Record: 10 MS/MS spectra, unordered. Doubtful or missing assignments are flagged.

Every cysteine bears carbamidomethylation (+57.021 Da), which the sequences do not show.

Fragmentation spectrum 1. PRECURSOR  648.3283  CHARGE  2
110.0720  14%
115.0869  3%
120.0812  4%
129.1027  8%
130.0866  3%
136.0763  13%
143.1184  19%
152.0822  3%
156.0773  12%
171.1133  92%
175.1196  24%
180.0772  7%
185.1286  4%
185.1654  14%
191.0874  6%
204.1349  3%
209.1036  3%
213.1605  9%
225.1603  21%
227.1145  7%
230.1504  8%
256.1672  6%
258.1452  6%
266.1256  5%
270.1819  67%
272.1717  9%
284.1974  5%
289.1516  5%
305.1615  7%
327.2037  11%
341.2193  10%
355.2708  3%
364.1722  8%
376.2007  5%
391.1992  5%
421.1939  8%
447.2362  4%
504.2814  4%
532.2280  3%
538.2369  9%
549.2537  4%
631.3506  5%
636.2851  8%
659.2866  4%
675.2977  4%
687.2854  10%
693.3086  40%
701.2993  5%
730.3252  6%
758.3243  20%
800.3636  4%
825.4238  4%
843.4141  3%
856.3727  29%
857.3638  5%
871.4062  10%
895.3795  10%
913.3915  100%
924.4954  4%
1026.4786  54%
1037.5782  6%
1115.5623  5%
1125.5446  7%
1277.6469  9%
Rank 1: not identified
Neutral mass: 1294.642 Da

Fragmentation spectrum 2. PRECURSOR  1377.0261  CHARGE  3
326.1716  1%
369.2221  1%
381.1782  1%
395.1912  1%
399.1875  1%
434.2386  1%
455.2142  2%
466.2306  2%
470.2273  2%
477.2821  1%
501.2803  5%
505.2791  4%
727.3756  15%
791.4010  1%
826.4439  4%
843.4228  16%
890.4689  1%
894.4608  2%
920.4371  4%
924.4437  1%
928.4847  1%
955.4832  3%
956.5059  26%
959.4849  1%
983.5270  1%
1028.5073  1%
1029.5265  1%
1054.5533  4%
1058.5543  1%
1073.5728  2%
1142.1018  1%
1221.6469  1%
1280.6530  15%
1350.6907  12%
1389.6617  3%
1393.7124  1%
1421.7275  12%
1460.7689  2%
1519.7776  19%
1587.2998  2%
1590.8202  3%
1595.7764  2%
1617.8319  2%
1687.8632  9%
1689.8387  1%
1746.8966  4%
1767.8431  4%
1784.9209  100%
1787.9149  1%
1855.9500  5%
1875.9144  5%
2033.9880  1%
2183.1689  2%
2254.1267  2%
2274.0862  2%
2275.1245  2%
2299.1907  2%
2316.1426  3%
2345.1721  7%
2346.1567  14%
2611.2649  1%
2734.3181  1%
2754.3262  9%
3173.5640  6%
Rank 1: RTIEEVDLPPAEAPVEEPATEAPPAPAAPEVEVPEPTAGR (0.99)
Precursor error: +0.6 ppm
Backbone bonds with an ion: 20 of 39
Source protein: Signal recognition particle receptor FtsY (ftsY, A0ABY3YXN3)
Location: 64-103
Neutral mass: 4128.056 Da
Peak assignments:
501.2803,y5
727.3756,y7
826.4439,y8
955.4832,y9
1054.5533,y10
1280.6530,y12
1519.7776,y15
1590.8202,y16
1687.8632,y17
1784.9209,y18
1855.9500,y19
928.4847,y19^2
2254.1267,y23
2611.2649,y26
3173.5640,y32
1587.2998,y32^2
843.4228,b7
956.5059,b8
1221.6469,b11
1350.6907,b12
1421.7275,b13
1617.8319,b15
1746.8966,b16
1875.9144,b17
2274.0862,b21
2345.1721,b22
326.1716,internal DLP
395.1912,internal PPAE
399.1875,internal EPAT
434.2386,internal PPAPA
455.2142,internal PVEE
466.2306,internal PPAEA
470.2273,internal PATEA
505.2791,internal PPAPAA
2346.1567,b22 13C

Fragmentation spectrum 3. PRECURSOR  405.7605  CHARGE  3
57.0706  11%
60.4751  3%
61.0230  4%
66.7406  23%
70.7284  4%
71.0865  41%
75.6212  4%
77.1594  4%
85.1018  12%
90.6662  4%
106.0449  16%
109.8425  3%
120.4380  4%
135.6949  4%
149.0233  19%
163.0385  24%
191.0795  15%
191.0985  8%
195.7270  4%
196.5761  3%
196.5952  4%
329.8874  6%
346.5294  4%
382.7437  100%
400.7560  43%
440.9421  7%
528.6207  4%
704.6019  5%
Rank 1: no peptide assigned
Neutral mass: 1214.260 Da

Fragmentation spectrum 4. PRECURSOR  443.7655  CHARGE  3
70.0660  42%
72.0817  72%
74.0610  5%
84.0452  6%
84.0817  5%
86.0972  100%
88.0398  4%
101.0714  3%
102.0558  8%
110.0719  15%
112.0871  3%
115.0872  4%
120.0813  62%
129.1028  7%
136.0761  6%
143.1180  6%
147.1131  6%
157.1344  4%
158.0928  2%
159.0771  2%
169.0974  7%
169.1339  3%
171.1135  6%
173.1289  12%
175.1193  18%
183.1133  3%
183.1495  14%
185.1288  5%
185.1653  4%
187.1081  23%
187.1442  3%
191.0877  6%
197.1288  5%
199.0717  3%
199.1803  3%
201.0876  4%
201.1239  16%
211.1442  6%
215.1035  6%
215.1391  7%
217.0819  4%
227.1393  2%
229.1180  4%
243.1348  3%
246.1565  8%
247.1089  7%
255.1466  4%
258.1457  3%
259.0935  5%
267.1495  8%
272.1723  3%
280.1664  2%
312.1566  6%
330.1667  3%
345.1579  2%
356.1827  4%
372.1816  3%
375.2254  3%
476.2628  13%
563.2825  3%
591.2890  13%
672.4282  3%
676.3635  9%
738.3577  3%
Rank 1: not identified
Neutral mass: 1328.275 Da

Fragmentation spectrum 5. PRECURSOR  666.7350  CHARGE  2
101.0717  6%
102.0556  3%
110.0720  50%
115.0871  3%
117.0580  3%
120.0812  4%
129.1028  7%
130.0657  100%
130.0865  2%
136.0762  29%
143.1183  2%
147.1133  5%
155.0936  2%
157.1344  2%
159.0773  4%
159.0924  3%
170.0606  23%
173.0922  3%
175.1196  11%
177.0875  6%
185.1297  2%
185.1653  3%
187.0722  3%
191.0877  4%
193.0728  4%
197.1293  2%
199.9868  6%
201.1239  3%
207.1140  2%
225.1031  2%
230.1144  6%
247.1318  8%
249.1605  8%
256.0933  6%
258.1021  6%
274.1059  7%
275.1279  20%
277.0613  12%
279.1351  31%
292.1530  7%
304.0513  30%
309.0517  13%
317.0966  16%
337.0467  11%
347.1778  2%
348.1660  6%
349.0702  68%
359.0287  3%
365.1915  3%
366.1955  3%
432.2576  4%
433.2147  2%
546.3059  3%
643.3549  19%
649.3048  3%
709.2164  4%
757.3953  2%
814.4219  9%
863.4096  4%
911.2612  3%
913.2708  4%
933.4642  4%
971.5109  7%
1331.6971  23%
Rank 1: no confident match
Neutral mass: 1331.455 Da

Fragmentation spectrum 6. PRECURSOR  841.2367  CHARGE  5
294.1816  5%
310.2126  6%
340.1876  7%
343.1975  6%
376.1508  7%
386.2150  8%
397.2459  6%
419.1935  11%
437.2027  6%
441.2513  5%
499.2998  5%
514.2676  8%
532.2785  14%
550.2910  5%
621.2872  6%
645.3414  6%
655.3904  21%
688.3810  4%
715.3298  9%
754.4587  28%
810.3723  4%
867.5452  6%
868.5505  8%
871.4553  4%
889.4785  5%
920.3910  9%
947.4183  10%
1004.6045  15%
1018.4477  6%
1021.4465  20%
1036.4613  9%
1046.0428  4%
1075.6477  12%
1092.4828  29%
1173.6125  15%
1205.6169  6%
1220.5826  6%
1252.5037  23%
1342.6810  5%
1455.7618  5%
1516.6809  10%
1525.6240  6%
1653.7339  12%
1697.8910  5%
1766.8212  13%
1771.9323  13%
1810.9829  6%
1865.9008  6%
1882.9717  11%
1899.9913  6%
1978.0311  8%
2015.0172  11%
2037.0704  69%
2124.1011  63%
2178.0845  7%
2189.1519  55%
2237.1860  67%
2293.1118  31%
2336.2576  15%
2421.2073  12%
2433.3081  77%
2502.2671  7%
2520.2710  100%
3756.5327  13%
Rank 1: ATYTLPELPYDYSALAPVISPEIIELHHDKHHAAYVK (0.90)
Precursor error: -1.3 ppm
Backbone bonds with an ion: 13 of 36
Source protein: Superoxide dismutase (sodF1, A0ABY3Z643)
Location: 2-38
Neutral mass: 4201.147 Da
Peak assignments:
688.3810,y6
1205.6169,y10
1342.6810,y11
1455.7618,y12
1697.8910,y14
1810.9829,y15
2037.0704,y17
2124.1011,y18
2237.1860,y19
2336.2576,y20
2433.3081,y21
437.2027,b4
550.2910,b5
419.1935,b4-18
532.2785,b5-18
871.4553,b8-18
310.2126,internal PVI
340.1876,internal LPE
343.1975,internal SALA
376.1508,internal PYD
397.2459,internal PVIS
715.3298,internal PELPYD

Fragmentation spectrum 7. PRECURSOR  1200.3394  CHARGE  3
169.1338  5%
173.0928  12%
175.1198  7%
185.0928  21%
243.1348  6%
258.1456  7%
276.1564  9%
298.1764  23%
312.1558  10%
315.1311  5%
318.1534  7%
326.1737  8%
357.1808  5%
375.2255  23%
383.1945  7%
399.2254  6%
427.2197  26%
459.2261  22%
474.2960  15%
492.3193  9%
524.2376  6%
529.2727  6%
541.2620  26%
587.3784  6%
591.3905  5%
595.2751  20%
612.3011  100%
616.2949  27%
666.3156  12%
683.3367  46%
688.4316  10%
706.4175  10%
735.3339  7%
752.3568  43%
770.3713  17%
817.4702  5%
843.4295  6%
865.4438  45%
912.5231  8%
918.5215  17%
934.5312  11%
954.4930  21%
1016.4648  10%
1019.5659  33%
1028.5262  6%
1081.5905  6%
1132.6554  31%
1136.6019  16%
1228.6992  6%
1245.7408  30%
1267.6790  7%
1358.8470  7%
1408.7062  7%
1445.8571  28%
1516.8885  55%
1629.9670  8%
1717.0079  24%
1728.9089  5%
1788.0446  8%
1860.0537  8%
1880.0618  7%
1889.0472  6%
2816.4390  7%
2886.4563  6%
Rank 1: unidentified
Neutral mass: 3597.996 Da

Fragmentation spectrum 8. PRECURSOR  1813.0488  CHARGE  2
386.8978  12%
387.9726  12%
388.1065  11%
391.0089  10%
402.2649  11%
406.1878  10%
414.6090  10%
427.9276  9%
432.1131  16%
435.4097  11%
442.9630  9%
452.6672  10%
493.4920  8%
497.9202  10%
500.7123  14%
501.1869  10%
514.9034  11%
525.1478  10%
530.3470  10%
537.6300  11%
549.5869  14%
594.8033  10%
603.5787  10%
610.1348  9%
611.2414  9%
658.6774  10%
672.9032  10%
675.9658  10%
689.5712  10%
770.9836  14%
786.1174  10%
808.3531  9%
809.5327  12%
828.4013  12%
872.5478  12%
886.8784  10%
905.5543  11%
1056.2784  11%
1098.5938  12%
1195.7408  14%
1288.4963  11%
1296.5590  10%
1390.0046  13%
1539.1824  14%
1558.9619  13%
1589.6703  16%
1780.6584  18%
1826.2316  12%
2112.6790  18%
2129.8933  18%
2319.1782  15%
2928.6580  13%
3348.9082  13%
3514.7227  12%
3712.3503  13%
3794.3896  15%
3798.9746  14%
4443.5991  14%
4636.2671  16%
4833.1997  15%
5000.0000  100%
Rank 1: VHLVPIGLDPVTVAGLGEEGIPPLLRDLVRPARR (0.60)
Neutral mass: 3624.083 Da
Peak assignments:
402.2649,y3
1558.9619,y13

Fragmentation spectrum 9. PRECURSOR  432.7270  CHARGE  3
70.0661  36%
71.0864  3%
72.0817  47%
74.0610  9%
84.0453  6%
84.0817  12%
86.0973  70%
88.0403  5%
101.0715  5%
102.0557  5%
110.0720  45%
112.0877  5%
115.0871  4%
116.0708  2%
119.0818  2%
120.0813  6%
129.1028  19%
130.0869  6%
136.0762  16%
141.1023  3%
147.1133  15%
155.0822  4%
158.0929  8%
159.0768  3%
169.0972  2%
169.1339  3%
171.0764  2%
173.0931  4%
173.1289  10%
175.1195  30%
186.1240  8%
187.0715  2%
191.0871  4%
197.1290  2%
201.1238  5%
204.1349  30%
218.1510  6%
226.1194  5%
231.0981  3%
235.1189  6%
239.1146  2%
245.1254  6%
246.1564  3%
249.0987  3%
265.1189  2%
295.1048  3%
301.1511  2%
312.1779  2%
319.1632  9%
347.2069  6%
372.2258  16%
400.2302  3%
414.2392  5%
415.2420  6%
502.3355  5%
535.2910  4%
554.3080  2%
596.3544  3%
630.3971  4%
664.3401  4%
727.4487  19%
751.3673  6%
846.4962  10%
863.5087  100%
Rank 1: unknown
Neutral mass: 1295.159 Da

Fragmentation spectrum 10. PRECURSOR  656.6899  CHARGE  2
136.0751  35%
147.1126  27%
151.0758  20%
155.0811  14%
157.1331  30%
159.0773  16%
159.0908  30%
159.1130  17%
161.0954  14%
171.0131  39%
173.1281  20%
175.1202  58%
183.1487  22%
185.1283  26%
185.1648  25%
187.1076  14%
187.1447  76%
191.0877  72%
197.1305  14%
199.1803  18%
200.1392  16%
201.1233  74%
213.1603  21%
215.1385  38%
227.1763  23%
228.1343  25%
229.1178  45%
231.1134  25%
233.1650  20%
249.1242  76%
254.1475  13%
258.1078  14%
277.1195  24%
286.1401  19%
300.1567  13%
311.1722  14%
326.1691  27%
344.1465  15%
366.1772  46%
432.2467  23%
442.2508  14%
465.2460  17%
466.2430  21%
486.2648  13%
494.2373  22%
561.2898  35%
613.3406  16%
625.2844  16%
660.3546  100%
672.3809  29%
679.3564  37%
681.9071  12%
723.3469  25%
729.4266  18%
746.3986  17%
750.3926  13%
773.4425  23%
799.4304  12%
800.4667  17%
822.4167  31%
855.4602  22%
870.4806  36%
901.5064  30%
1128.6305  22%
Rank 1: unknown
Neutral mass: 1311.365 Da

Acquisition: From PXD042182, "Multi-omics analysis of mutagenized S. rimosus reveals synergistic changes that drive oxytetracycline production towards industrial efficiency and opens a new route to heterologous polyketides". Source organism: Streptomyces rimosus subsp. rimosus. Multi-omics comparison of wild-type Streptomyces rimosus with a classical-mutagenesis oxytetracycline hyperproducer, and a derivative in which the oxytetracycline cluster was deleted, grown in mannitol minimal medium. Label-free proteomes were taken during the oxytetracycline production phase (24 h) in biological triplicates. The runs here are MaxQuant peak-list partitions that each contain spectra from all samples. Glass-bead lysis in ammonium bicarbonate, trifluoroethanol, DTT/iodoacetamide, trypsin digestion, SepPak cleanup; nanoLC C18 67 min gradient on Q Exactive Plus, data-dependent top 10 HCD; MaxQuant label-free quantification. The protein sample was treated with trypsin for digestion. These are deconvoluted peaks, so an ion of higher charge, the precursor included, can appear at its 1+ m/z.